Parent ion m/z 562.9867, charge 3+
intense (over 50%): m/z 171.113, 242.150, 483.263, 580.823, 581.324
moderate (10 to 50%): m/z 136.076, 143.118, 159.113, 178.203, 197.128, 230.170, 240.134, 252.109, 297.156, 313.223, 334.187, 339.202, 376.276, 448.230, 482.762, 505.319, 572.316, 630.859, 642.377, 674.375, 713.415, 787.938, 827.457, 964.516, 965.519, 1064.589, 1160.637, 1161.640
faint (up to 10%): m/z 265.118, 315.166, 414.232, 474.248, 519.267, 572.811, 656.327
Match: IGAVSVPVHNAHEK[+229.1629] (confidence 99%)
Modifications: a TMT 6/10/11-plex tag on K14
Calculated monoisotopic mass: 1685.9416 Da
Mass error: -2.0 ppm
Share of listed intensity explained: 60%
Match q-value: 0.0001
Source protein: von Willebrand factor A domain-containing protein 8 (Vwa8, Q8CC88)
Species: Mus musculus
Precursor neutral mass: 1685.938 Da
What each peak is: a2 (143.118), b2 (171.113), int. VP (197.128), intact tag (230.170), b3 (242.150), int. HN (252.109), int. GAVS (315.166), int. PVH (334.187), y1 (376.276), y5++ (414.232), int. PVHN (448.230), y6-NH3++ (474.248), y6++ (482.762), y2 (505.319), int. PVHNA (519.267), y8++ (580.823), y3 (642.377), int. PVHNAH (656.327), y4 (713.415), y5 (827.457), y6 (964.516), y8 (1160.637)

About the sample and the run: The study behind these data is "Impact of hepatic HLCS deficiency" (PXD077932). Material from Mus musculus was analysed. Proteins were digested with trypsin. Acquisition details: instrument Orbitrap Fusion Lumos, fragmentation HCD.